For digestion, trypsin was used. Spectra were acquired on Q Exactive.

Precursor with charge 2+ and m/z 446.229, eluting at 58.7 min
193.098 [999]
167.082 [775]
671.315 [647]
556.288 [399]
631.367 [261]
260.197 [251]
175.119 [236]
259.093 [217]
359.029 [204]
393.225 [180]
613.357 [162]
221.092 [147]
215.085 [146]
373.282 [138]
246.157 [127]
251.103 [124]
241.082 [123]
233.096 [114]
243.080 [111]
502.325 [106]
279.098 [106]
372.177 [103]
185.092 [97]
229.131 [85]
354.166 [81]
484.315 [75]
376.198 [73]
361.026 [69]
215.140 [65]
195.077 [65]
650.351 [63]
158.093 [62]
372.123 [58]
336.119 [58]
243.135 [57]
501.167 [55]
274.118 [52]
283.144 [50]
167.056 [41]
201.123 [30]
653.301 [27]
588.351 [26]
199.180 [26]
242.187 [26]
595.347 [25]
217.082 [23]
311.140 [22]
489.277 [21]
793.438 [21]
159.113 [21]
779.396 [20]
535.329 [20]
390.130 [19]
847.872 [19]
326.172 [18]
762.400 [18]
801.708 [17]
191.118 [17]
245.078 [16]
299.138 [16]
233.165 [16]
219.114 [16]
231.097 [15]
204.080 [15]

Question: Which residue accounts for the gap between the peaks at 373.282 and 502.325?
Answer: Between the peaks lies a gap of 129.043, matching glutamate (E), for which the residue mass is 129.043.

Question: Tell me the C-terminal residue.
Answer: K = lysine.

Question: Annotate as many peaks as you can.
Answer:
260.197 → y2+
373.282 → y3+
502.325 → y4+
631.367 → y5+
390.130 → b3+
242.187 → y2-H2O+
484.315 → y4-H2O+
613.357 → y5-H2O+
243.080 → b2-H2O+
372.123 → b3-H2O+
501.167 → b4-H2O+
233.096 → a2+

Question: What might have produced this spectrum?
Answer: EMEELLK [near certain, 99%]
Probable co-eluting peptide: GYDYFAR/2 at m/z 446.20, with y1+ 175.119, b2+ 221.092, y2+ 246.157, b3+ 336.119, y3+ 393.225, y4+ 556.288, y5+ 671.315